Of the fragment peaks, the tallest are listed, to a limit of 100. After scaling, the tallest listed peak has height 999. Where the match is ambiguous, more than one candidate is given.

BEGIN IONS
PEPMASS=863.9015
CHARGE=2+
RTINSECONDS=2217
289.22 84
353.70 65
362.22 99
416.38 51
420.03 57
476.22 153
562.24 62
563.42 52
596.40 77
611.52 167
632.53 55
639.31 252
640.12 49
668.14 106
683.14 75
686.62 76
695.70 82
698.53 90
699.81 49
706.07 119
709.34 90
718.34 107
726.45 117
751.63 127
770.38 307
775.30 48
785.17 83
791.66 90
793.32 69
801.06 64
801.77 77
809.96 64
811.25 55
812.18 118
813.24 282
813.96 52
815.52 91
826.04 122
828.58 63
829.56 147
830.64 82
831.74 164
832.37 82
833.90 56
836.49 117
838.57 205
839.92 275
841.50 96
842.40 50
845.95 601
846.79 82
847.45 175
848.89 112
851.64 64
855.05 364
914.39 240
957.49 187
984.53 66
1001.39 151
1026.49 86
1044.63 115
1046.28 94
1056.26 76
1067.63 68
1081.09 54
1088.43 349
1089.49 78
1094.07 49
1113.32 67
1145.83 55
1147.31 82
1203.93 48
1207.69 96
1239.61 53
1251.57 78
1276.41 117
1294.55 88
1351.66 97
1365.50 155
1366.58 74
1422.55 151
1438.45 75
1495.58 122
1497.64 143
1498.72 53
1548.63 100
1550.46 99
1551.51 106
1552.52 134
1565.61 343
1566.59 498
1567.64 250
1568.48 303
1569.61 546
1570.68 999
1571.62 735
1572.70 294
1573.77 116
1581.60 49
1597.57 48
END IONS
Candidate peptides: {"[TMTpro]-GGGYSSGSSSYGSGGR": "confident"}
PTMs: a TMTpro tag on the N-terminus | Formula: C64[13C]7H108N20[15N]2O28 | Precursor mass error: +0.3 ppm | Explained intensity: 25% | Cleavages seen: 12 of 15 | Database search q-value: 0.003 | Residues whose order the peaks leave open: G7-S8
Marked peaks: y3 289.22, y6 596.40, y8 770.38, y10 914.39, y11 1001.39, y12 1088.43, y13 1251.57, y15 1365.50, b1 362.22, b3 476.22, b4 639.31, b5 726.45, b6 813.24, b8 957.49, b11 1294.55, b12 1351.66, b14 1495.58, b15 1552.52, b9-H2O 1026.49, precursor-H2O++ 855.05, b4 isotope 640.12, y12 isotope 1089.49, y15 isotope 1366.58

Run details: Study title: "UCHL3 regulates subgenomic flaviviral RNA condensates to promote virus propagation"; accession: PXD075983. organism=Homo sapiens. Recorded for this sample: strain: HEK293; material: streptavidin pulldown of cell lysate; extract: biotinylated proteins (BASU proximity labelling, streptavidin enrichment); mixed conditions: ZIKV sfRNA-BoxB or control RNA motif, Zika virus or mock infection. Enzymatic digestion was performed using trypsin. Acquisition: CID on Q Exactive HF. MS2 resolution: low (0.5 m/z tolerance).